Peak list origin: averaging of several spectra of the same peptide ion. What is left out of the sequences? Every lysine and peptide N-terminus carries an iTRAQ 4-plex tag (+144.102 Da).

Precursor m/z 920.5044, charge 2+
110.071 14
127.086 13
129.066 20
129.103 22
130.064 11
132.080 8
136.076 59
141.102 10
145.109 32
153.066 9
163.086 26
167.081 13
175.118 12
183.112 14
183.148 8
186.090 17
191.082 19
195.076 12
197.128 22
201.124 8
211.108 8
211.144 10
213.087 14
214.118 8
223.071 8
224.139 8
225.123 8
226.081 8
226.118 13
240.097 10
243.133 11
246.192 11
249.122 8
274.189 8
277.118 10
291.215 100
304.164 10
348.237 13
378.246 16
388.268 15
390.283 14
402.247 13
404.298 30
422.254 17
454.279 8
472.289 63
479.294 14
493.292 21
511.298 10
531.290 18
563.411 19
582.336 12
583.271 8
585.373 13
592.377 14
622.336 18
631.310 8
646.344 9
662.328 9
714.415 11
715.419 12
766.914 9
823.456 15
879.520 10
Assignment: LVDLEYDLIEAMK 99%
Modified residues: only the fixed ones; Calculated mass: 1838.9943 Da; Residues the ladder does not order: L1-D3, Y6-I9
Peak annotations:
110.071 14 unassigned
127.086 13 unassigned
129.066 20 unassigned
129.103 22 unassigned
130.064 11 unassigned
132.080 8 unassigned
136.076 59 Y immonium
141.102 10 unassigned
145.109 32 intact tag
153.066 9 unassigned
163.086 26 unassigned
167.081 13 unassigned
175.118 12 unassigned
183.112 14 unassigned
183.148 8 unassigned
186.090 17 unassigned
191.082 19 unassigned
195.076 12 unassigned
197.128 22 unassigned
201.124 8 unassigned
211.108 8 unassigned
211.144 10 unassigned
213.087 14 unassigned
214.118 8 unassigned
223.071 8 unassigned
224.139 8 unassigned
225.123 8 unassigned
226.081 8 unassigned
226.118 13 unassigned
240.097 10 unassigned
243.133 11 unassigned
246.192 11 unassigned
249.122 8 unassigned
274.189 8 y1-NH3
277.118 10 unassigned
291.215 100 y1
304.164 10 unassigned
348.237 13 unassigned
378.246 16 unassigned
388.268 15 unassigned
390.283 14 unassigned
402.247 13 unassigned
404.298 30 unassigned
422.254 17 y2
454.279 8 b3-H2O
472.289 63 b3
479.294 14 unassigned
493.292 21 y3
511.298 10 unassigned
531.290 18 unassigned
563.411 19 unassigned
582.336 12 unassigned
583.271 8 unassigned
585.373 13 b4
592.377 14 unassigned
622.336 18 y4
631.310 8 unassigned
646.344 9 unassigned
662.328 9 unassigned
714.415 11 b5
715.419 12 unassigned
766.914 9 unassigned
823.456 15 unassigned
879.520 10 unassigned

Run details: The sample derives from Plasmodium falciparum. Fragment ions were generated by HCD.